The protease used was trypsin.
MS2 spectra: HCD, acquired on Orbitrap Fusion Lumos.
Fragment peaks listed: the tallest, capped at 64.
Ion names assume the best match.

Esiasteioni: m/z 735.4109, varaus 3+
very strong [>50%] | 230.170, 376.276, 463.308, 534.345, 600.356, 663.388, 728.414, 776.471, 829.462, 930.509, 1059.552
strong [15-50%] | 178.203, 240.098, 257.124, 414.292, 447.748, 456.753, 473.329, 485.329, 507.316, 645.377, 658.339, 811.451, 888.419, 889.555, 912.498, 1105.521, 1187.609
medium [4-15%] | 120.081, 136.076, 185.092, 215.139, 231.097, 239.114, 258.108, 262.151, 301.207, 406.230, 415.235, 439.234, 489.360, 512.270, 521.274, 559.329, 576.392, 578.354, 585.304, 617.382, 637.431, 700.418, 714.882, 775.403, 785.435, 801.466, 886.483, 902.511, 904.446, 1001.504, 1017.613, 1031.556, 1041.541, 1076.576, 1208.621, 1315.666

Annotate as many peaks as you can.
663.388 = y(4); 463.308 = y(2); 376.276 = y(1); 534.345 = y(3); 776.471 = y(5); 600.356 = b(4); 728.414 = b(5); 1059.552 = b(8); 829.462 = b(6); 230.170 = intact tag; 930.509 = b(7); 240.098 = int. EQ-H2O; 1187.609 = b(9); 889.555 = y(6); 485.329 = b(3); 414.292 = b(2); 912.498 = b(7)-H2O; 257.124 = int. QQ; 811.451 = b(6)-H2O; 645.377 = y(4)-H2O; 1315.666 = b(10); 1031.556 = a(8); 1041.541 = b(8)-H2O; 301.207 = b(1); 902.511 = a(7); 801.466 = a(6); 231.097 = int. TE; 700.418 = a(5); 1017.613 = y(7); 258.108 = int. EQ

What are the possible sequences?
  [+229.1629]-ALADQTTEQQLLEASK[+229.1629] - 0.99

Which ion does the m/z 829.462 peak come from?
m/z 829.462 is labelled b(6), which refers to the first 6 residues (ALADQT), charge 1+.

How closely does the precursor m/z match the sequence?
The calculated value is m/z 735.4107, and the resulting error is +0.3 ppm.

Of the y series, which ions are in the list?
y1, y2, y3, y4, y5, y6 and y7.

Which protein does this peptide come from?
Aspartate dehydrogenase domain-containing protein (Aspdh, Q9DCQ2), residues 104 to 119.